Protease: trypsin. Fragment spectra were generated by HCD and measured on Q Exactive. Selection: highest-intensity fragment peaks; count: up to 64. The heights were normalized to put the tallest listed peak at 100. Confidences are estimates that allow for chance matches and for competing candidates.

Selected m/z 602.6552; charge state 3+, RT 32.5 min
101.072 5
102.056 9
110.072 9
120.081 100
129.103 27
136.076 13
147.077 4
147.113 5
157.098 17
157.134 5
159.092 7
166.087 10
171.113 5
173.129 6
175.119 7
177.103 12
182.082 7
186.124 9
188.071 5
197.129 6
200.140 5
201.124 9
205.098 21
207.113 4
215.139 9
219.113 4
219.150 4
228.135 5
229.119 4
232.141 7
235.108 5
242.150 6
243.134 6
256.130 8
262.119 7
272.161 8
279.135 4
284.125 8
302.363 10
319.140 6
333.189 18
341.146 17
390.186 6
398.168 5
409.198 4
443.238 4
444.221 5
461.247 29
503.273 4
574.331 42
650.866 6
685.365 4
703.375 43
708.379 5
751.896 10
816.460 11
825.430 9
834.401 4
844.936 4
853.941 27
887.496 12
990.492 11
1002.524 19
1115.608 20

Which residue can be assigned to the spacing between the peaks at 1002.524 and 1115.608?
The gap is 113.084, which matches leucine or isoleucine (L/I), residue mass 113.084.

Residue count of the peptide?
Residue count: 17.

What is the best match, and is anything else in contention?
1. VGFSDGKLDALELQTGR	99%

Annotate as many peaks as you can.
y1 175.119 | y2 232.141 | y3 333.189 | y4 461.247 | y5 574.331 | y6 703.375 | y7 816.460 | y8 887.496 | y9 1002.524 | y10 1115.608 | y12(2+) 650.866 | y13(2+) 708.379 | y14(2+) 751.896 | y15(2+) 825.430 | y16(2+) 853.941 | b2 157.098 | b10 990.492 | y4-H2O 443.238 | y4-NH3 444.221 | y6-H2O 685.365 | y16-H2O(2+) 844.936 | a2 129.103 | internal GF-CO 177.103 | internal GK 186.124 | internal LD-CO 201.124 | internal GF 205.098 | internal FS-CO 207.113 | internal LE-CO 215.139 | internal LD 229.119 | internal FS 235.108 | internal LQ 242.150 | internal LE 243.134 | imm(Q) 101.072 | imm(E) 102.056 | imm(F) 120.081

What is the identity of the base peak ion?
Assignment for m/z 120.081: imm(F), i.e. the immonium ion of phenylalanine.

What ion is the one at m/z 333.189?
The ion at m/z 333.189 is y3, corresponding to the last 3 residues (TGR), charge 1+.